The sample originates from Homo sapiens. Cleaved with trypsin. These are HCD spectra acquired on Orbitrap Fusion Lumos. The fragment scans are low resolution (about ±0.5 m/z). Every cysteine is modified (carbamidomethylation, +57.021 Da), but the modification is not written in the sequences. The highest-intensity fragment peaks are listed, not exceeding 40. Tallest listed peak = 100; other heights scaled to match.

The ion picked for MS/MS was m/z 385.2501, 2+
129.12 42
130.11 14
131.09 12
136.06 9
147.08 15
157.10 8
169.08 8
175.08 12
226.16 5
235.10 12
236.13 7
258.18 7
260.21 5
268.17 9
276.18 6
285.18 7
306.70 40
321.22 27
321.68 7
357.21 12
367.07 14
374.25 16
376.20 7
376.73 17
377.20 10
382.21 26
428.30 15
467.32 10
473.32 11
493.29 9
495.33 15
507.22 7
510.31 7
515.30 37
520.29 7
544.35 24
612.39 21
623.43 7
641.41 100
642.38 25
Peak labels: y1 +K = 147.08, y2 +I = 260.21, y3 +N = 374.25, y4 +V = 473.32, y5 +A = 544.35, y6 +P = 641.41, y6++ = 321.22, b2 +KP = 226.16, b5 +AVN = 510.31, b6 +I = 623.43, y1-H2O = 129.12, y3-NH3 = 357.21, b5-NH3 = 493.29, precursor-H2O++ = 376.20, y6 isotope = 642.38
Match: KPAVNIK
Probability: 99%
Runners-up: none
Chemical formula: C35H64N10O9
Precursor error: -0.2 ppm
Share of listed intensity explained: 48%
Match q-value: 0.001
Measured neutral mass: 768.486 Da